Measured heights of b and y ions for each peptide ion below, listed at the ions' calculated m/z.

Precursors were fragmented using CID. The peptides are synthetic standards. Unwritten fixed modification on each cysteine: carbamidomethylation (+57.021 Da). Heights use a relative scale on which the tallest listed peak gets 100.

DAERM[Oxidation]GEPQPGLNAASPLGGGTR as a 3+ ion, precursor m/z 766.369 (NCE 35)
634.341 : 100 <y14++>; 741.836 : 98 <b14++>; 815.437 : 64 <y9>; 744.400 : 63 <y8>; 1030.426 : 62 <b9>;
657.368 : 58 <y7>; 820.870 : 56 <b16++>; 805.315 : 44 <b7>; 649.296 : 43 <b12++>; 746.897 : 35 <y16++>;
1000.517 : 29 <y11>; 777.354 : 29 <b15++>; 706.317 : 23 <b13++>; 886.474 : 18 <y10>; 515.717 : 15 <b9++>;
1267.675 : 12 <y14>; 925.939 : 9 <b18++>; 447.231 : 9 <y5>; 1297.584 : 5 <b12>; 500.762 : 5 <y11++>;
698.371 : 5 <y15++>; 329.188 : 4 <y7++>; 839.929 : 4 <y18++>; 619.250 : 3 <b5>; 390.210 : 3 <y4>;
1056.019 : 3 <y21++>; 560.315 : 3 <y6>; 954.449 : 2 <b19++>; 913.447 : 2 <y19++>; 991.497 : 2 <y20++>;
1170.623 : 2 <y13>; 472.215 : 2 <b4>; 1011.471 : 2 <b21++>; 869.397 : 2 <b17++>; 564.243 : 2 <b10++>;
676.272 : 2 <b6>; 557.304 : 2 <y12++>; 1113.601 : 2 <y12>; 585.815 : 2 <y13++>; 333.188 : 1 <y3>;
403.161 : 1 <b7++>; 443.741 : 1 <y10++>; 1553.701 : 1 <b15>; 1184.500 : 1 <b11>; 1640.733 : 1 <b16>;
1061.995 : 1 <b22++>; 408.222 : 1 <y9++>; 276.167 : 1 <y2>; 310.129 : 1 <b5++>; 902.367 : 1 <b8>;
1411.627 : 1 <b13>; 316.114 : 1 <b3>; 1127.479 : 1 <b10>; 1395.734 : 1 <y15>; 224.119 : 1 <y5++>;
338.640 : 1 <b6++>

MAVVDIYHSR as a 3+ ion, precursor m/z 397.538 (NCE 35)
530.283 : 100 <y9++>; 494.764 : 77 <y8++>; 445.230 : 33 <y7++>; 203.085 : 17 <b2>; 175.119 : 15 <y1>;
338.182 : 8 <y5++>; 302.153 : 6 <b3>; 562.273 : 5 <y4>; 790.384 : 3 <y6>; 516.249 : 3 <b5>;
281.640 : 2 <y4++>; 262.151 : 2 <y2>; 675.357 : 1 <y5>; 200.109 : 1 <y3++>; 889.453 : 1 <y7>;
629.333 : 1 <b6>; 792.396 : 1 <b7>; 465.231 : 1 <b8++>; 399.210 : 1 <y3>; 508.747 : 1 <b9++>;
401.222 : 1 <b4>; 395.696 : 1 <y6++>

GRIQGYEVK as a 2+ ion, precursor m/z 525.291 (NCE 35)
804.400 : 100 <b7>; 903.468 : 37 <b8>; 246.181 : 30 <y2>; 675.357 : 8 <b6>; 455.272 : 5 <b4>;
595.309 : 5 <y5>; 228.140 : 5 <b4++>; 836.451 : 4 <y7>; 402.704 : 3 <b7++>; 375.224 : 2 <y3>;
723.367 : 2 <y6>; 214.130 : 1 <b2>; 512.294 : 1 <b5>; 452.238 : 1 <b8++>; 338.182 : 1 <b6++>;
327.214 : 1 <b3>; 538.287 : 1 <y4>; 496.780 : 1 <y8++>; 418.729 : 1 <y7++>; 147.113 : 1 <y1>;
256.651 : 1 <b5++>; 362.187 : 1 <y6++>

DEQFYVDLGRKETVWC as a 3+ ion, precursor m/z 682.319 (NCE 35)
836.911 : 100 <y13++>; 900.941 : 86 <y14++>; 763.377 : 66 <y12++>; 933.955 : 27 <b15++>; 632.311 : 21 <y10++>;
840.915 : 20 <b14++>; 520.204 : 13 <b4>; 574.798 : 13 <y9++>; 373.135 : 12 <b3>; 245.077 : 9 <b2>;
365.128 : 8 <y2>; 518.256 : 6 <y8++>; 782.336 : 4 <b6>; 791.381 : 3 <b13++>; 897.362 : 2 <b7>;
565.244 : 2 <y4>; 1010.447 : 2 <b8>; 489.745 : 2 <y7++>; 612.288 : 2 <b10++>; 822.381 : 1 <y6>;
464.196 : 1 <y3>; 1067.468 : 1 <b9>; 1223.569 : 1 <b10>; 740.857 : 1 <b12++>; 965.462 : 1 <y15++>;
1148.588 : 1 <y9>; 1035.504 : 1 <y8>; 694.286 : 1 <y5>; 978.483 : 1 <y7>; 1263.615 : 1 <y10>;
1351.664 : 1 <b11>

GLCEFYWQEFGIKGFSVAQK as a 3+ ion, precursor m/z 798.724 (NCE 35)
894.459 : 100 <y15++>; 967.994 : 92 <y16++>; 1112.530 : 51 <y18++>; 736.399 : 31 <y7>; 812.928 : 27 <y14++>;
770.318 : 15 <b6>; 591.338 : 12 <y11++>; 719.888 : 12 <y13++>; 607.254 : 11 <b5>; 432.751 : 9 <y8++>;
655.859 : 9 <y12++>; 331.143 : 7 <b3>; 956.397 : 7 <b7>; 460.186 : 5 <b4>; 1360.567 : 3 <b10>;
1084.456 : 3 <b8>; 1034.599 : 3 <y10>; 1213.498 : 3 <b9>; 532.309 : 2 <y5>; 1530.672 : 2 <b12>;
679.377 : 2 <y6>; 1024.982 : 2 <b17++>; 489.293 : 2 <y9++>; 864.494 : 2 <y8>; 931.932 : 1 <b15++>;
346.208 : 1 <y3>; 858.398 : 1 <b14++>; 1181.668 : 1 <y11>; 1060.501 : 1 <b18++>; 445.277 : 1 <y4>;
1124.530 : 1 <b19++>; 975.448 : 1 <b16++>; 1417.588 : 1 <b11>; 977.578 : 1 <y9>; 1310.710 : 1 <y12>;
275.171 : 1 <y2>; 829.887 : 1 <b13++>; 340.192 : 1 <y6++>; 368.703 : 1 <y7++>; 1169.072 : 1 <y19++>;
1624.848 : 1 <y14>; 223.142 : 1 <y4++>; 1934.980 : 1 <y16>

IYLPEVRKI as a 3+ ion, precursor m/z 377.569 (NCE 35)
427.777 : 100 <y7++>; 509.308 : 68 <y8++>; 277.155 : 13 <b2>; 371.235 : 12 <y6++>; 258.187 : 9 <y4++>;
741.462 : 3 <y6>; 616.334 : 1 <b5>; 390.239 : 1 <b3>; 515.366 : 1 <y4>; 644.409 : 1 <y5>;
500.303 : 1 <b8++>; 322.708 : 1 <y5++>; 416.298 : 1 <y3>; 132.102 : 1 <y1>; 487.292 : 1 <b4>;
260.197 : 1 <y2>; 436.255 : 1 <b7++>; 208.653 : 1 <y3++>

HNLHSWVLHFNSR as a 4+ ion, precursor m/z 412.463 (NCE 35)
523.262 : 100 <y4>; 376.194 : 76 <y3>; 251.630 : 50 <b4++>; 262.135 : 50 <y4++>; 262.151 : 50 <y2>;
436.741 : 48 <y7++>; 375.530 : 41 <b9+++>; 529.780 : 35 <y8++>; 330.664 : 33 <y5++>; 494.262 : 30 <b8++>;
437.720 : 28 <b7++>; 562.791 : 27 <b9++>; 503.928 : 26 <y12+++>; 382.533 : 23 <y9+++>; 502.252 : 22 <b4>;
365.193 : 22 <b3>; 295.146 : 21 <b5++>; 387.206 : 16 <y6++>; 660.321 : 14 <y5>; 388.185 : 14 <b6++>;
465.914 : 9 <y11+++>; 175.119 : 8 <y1>; 773.405 : 7 <y6>; 987.516 : 5 <b8>; 462.567 : 5 <b11+++>;
428.220 : 4 <y10+++>; 424.553 : 4 <b10+++>; 589.284 : 3 <b5>; 258.473 : 3 <y6+++>; 353.523 : 3 <y8+++>;
641.826 : 2 <y10++>; 491.578 : 2 <b12+++>; 874.432 : 2 <b7>; 183.100 : 2 <b3++>; 872.474 : 1 <y7>;
775.363 : 1 <b6>; 197.100 : 1 <b5+++>; 259.126 : 1 <b6+++>; 291.496 : 1 <y7+++>; 168.089 : 1 <b4+++>

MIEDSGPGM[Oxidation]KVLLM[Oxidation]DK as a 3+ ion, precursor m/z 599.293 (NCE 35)
776.373 : 100 <y14++>; 832.915 : 17 <y15++>; 711.852 : 14 <y13++>; 767.869 : 9 <b14++>; 654.339 : 7 <y12++>;
245.132 : 6 <b2>; 581.268 : 3 <b11++>; 610.823 : 3 <y11++>; 582.312 : 2 <y10++>; 635.343 : 1 <y5>;
489.201 : 1 <b4>; 374.174 : 1 <b3>; 576.233 : 1 <b5>; 522.259 : 1 <y4>; 825.383 : 1 <b15++>;
734.412 : 1 <y6>; 637.810 : 1 <b12++>; 633.255 : 1 <b6>; 531.733 : 1 <b10++>; 409.175 : 1 <y3>;
533.785 : 1 <y9++>; 934.365 : 1 <b9>; 505.275 : 1 <y8++>; 694.352 : 1 <b13++>; 262.140 : 1 <y2>;
431.757 : 1 <y7++>; 862.507 : 1 <y7>; 787.329 : 1 <b8>; 730.308 : 1 <b7>; 1062.459 : 1 <b10>;
205.091 : 1 <y3++>; 1161.528 : 1 <b11>; 1009.542 : 1 <y8>; 318.175 : 1 <y5++>; 1066.563 : 1 <y9>

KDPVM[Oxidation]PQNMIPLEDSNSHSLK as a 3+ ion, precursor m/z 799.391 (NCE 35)
913.427 : 100 <b16++>; 1226.601 : 88 <y11>; 1077.022 : 60 <y19++>; 978.961 : 55 <y17++>; 772.395 : 47 <y7>;
613.804 : 39 <y11++>; 571.320 : 38 <y5>; 1170.565 : 28 <b10>; 1134.535 : 28 <y20++>; 529.244 : 27 <b9++>;
755.376 : 26 <b13++>; 887.422 : 20 <y8>; 1016.464 : 19 <y9>; 1125.530 : 14 <b20++>; 585.786 : 13 <b10++>;
685.363 : 12 <y6>; 1068.988 : 12 <b19++>; 1057.480 : 12 <b9>; 634.312 : 11 <b11++>; 670.346 : 11 <y12++>;
565.278 : 10 <y10++>; 440.250 : 9 <b4>; 690.854 : 8 <b12++>; 484.288 : 8 <y4>; 1025.472 : 8 <b18++>;
905.444 : 8 <y16++>; 684.339 : 8 <b6>; 1129.548 : 6 <y10>; 347.229 : 6 <y3>; 444.215 : 6 <y8++>;
294.147 : 5 <b5++>; 926.440 : 4 <b8>; 508.736 : 4 <y9++>; 587.286 : 4 <b5>; 244.129 : 4 <b2>;
1028.495 : 4 <y18++>; 856.405 : 4 <b15++>; 812.397 : 4 <b7>; 1339.685 : 3 <y12>; 341.182 : 3 <b3>;
386.701 : 2 <y7++>; 792.888 : 2 <y14++>; 343.185 : 2 <y6++>; 1267.617 : 1 <b11>; 260.197 : 1 <y2>;
286.164 : 1 <y5++>; 463.724 : 1 <b8++>; 1470.726 : 1 <y13>; 1380.701 : 1 <b12>; 1624.771 : 1 <b14>;
1509.744 : 1 <b13>; 1825.846 : 1 <b16>; 1809.880 : 1 <y16>

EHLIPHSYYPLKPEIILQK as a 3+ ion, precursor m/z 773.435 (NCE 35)
970.056 : 100 <y16++>; 840.519 : 91 <y7>; 380.193 : 74 <b3>; 493.277 : 41 <b4>; 589.879 : 30 <y10++>;
590.330 : 30 <b5>; 1178.751 : 28 <y10>; 267.109 : 28 <b2>; 796.458 : 25 <y13++>; 671.411 : 17 <y11++>;
752.942 : 15 <y12++>; 675.846 : 14 <b11++>; 484.811 : 14 <y8++>; 743.466 : 14 <y6>; 1140.547 : 12 <b9>;
570.777 : 11 <b9++>; 1086.596 : 11 <b18++>; 619.304 : 10 <b10++>; 388.255 : 9 <y3>; 739.893 : 8 <b12++>;
489.246 : 8 <b8++>; 501.340 : 8 <y4>; 968.614 : 8 <y8>; 614.424 : 8 <y5>; 1022.567 : 8 <b17++>;
727.389 : 8 <b6>; 1350.684 : 8 <b11>; 1341.814 : 6 <y11>; 364.198 : 4 <b6++>; 977.484 : 3 <b8>;
909.483 : 3 <b15++>; 372.237 : 2 <y6++>; 788.420 : 2 <b13++>; 275.171 : 2 <y2>; 1081.698 : 2 <y9>;
251.173 : 2 <y4++>; 295.668 : 2 <b5++>; 1591.909 : 1 <y13>; 541.353 : 1 <y9++>; 814.421 : 1 <b7>;
1504.877 : 1 <y12>; 247.142 : 1 <b4++>